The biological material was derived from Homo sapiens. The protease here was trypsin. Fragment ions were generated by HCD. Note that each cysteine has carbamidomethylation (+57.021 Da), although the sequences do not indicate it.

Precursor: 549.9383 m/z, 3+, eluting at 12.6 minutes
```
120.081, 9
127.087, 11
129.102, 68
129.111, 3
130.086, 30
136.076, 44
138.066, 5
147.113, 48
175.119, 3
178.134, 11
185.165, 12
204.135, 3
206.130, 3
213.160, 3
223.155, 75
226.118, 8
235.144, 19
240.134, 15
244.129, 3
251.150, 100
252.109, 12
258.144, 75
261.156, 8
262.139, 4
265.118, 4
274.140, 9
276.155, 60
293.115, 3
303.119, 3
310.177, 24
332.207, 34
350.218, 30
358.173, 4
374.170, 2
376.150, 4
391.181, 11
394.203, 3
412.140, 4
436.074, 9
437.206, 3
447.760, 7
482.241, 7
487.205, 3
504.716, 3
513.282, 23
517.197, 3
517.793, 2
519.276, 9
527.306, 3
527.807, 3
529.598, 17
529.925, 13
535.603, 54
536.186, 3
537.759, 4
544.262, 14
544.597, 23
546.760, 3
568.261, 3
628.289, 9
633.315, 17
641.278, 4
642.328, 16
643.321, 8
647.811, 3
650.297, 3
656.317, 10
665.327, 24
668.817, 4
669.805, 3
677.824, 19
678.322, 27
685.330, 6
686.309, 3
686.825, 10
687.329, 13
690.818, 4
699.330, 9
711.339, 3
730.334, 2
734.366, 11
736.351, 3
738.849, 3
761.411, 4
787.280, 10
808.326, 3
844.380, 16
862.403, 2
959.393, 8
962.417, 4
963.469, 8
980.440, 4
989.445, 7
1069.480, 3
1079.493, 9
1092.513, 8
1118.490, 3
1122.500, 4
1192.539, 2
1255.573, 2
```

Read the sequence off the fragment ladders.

Precursor neutral mass is 1646.793 Da (m/z 549.9383, charge state 3+).

y series, C-terminal residue first, counted from water plus a proton (19.018):
y1 147.113: +128.095 = K
y2 276.155: +129.042 = E
y3 391.181: +115.026 = D
y4 519.276: +128.095 = K
y5 633.315: +114.039 = N
y6 761.411: +128.096 = K
y8 963.469: +202.058 = a gap consistent with A + M, or D + S
y9 1092.513: +129.044 = E
y10 1255.573: +163.060 = Y
MH+ - last y ion: 392.23 = unidentified residues

That gives {392.23}YE{202.058}KNKDEK; these steps do not settle the rest.

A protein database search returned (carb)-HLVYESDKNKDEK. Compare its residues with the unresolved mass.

- (carb)-HLV: calculated 392.217, observed 392.23
- SD: calculated 202.059, observed 202.058
The whole peptide comes to 1646.790 Da, against 1646.793 measured.

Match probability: 98%
Annotated peaks: 129.102: y1-H2O, 130.086: y1-NH3, 136.076: imm Y, 147.113: y1, 258.144: y2-H2O, 276.155: y2, 358.173: DKN internal, 391.181: y3, 482.241: y8 2+, 519.276: y4, 537.759: y9-H2O 2+, 544.262: precursor-NH3 3+, 544.597: precursor-NH3 3+ M+1, 546.760: y9 2+, 628.289: y10 2+, 633.315: y5, 668.817: y11-H2O 2+, 677.824: y11 2+, 678.322: y11 2+ M+1, 685.330: b5, 686.825: b11 2+, 687.329: b11 2+ M+1, 734.366: y12 2+, 761.411: y6, 963.469: y8, 1092.513: y9, 1255.573: y10